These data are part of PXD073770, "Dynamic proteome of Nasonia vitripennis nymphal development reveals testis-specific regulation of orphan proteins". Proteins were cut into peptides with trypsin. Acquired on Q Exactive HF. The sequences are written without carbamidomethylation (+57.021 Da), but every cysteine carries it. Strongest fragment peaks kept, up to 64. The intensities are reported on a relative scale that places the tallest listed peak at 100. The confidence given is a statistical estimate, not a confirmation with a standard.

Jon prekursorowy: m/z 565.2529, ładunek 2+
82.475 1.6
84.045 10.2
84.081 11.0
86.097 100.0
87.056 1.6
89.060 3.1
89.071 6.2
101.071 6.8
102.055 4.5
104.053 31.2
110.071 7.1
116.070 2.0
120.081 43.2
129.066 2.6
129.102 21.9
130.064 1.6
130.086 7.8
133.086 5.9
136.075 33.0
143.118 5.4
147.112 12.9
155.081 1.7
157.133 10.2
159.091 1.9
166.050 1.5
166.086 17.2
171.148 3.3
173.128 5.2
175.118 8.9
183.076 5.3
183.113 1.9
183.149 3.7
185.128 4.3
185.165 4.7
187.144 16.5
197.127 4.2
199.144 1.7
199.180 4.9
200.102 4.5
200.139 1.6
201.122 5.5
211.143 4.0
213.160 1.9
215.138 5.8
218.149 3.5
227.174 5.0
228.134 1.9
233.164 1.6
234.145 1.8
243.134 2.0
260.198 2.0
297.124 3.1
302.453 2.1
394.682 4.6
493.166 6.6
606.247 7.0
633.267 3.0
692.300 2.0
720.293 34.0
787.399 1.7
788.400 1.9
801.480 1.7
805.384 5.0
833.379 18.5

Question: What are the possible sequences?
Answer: (pyro)-QEHDLNIMF (99%)

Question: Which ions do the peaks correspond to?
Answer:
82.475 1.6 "none"
84.045 10.2 "a1"
84.081 11.0 "none"
86.097 100.0 "L/I immonium"
87.056 1.6 "N immonium"
89.060 3.1 "none"
89.071 6.2 "none"
101.071 6.8 "Q immonium"
102.055 4.5 "E immonium"
104.053 31.2 "M immonium"
110.071 7.1 "H immonium"
116.070 2.0 "none"
120.081 43.2 "F immonium"
129.066 2.6 "none"
129.102 21.9 "none"
130.064 1.6 "none"
130.086 7.8 "none"
133.086 5.9 "none"
136.075 33.0 "none"
143.118 5.4 "none"
147.112 12.9 "none"
155.081 1.7 "none"
157.133 10.2 "none"
159.091 1.9 "none"
166.050 1.5 "none"
166.086 17.2 "y1"
171.148 3.3 "none"
173.128 5.2 "none"
175.118 8.9 "none"
183.076 5.3 "none"
183.113 1.9 "none"
183.149 3.7 "none"
185.128 4.3 "none"
185.165 4.7 "none"
187.144 16.5 "none"
197.127 4.2 "none"
199.144 1.7 "none"
199.180 4.9 "none"
200.102 4.5 "none"
200.139 1.6 "internal LN-28"
201.122 5.5 "none"
211.143 4.0 "none"
213.160 1.9 "none"
215.138 5.8 "none"
218.149 3.5 "none"
227.174 5.0 "none"
228.134 1.9 "internal LN"
233.164 1.6 "none"
234.145 1.8 "none"
243.134 2.0 "none"
260.198 2.0 "none"
297.124 3.1 "y2"
302.453 2.1 "none"
394.682 4.6 "none"
493.166 6.6 "b4"
606.247 7.0 "b5"
633.267 3.0 "none"
692.300 2.0 "a6"
720.293 34.0 "b6"
787.399 1.7 "none"
788.400 1.9 "none"
801.480 1.7 "none"
805.384 5.0 "a7"
833.379 18.5 "b7"